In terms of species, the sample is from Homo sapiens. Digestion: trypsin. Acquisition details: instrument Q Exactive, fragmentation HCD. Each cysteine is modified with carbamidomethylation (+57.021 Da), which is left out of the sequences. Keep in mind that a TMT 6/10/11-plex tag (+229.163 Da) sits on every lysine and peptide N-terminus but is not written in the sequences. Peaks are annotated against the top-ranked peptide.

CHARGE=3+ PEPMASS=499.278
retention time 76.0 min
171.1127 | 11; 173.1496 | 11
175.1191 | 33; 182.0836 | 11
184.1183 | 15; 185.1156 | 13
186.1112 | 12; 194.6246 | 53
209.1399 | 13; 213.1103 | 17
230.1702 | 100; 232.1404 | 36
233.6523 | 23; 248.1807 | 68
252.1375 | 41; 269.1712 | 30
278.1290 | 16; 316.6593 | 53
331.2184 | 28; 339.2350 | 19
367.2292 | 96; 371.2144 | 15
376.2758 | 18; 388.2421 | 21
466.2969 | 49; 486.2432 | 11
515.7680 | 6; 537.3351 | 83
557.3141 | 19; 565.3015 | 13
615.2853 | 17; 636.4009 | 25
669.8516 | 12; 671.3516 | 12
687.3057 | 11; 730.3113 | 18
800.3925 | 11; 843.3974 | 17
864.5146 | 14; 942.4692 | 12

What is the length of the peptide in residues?
It has 11 residues.

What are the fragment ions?
- 175.1191: y1
- 232.1404: y2
- 388.2421: y3
- 194.6246: y3++
- 252.1375: y4++
- 316.6593: y5++
- 515.7680: y9++
- 565.3015: y10++
- 367.2292: b1
- 184.1183: b1++
- 466.2969: b2
- 233.6523: b2++
- 537.3351: b3
- 269.1712: b3++
- 636.4009: b4
- 864.5146: b6
- 371.2144: y3-NH3
- 186.1112: y3-NH3++
- 486.2432: y4-NH3
- 615.2853: y5-NH3
- 730.3113: y6-NH3
- 843.3974: y7-NH3
- 942.4692: y8-NH3
- 339.2350: a1
- 171.1127: VA internal
- 230.1702: cleaved tag

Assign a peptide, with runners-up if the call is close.
HVAVLDEDRGR
Conf.: 99%

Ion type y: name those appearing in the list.
y1, y2, y3, y4, y5, y9 and y10.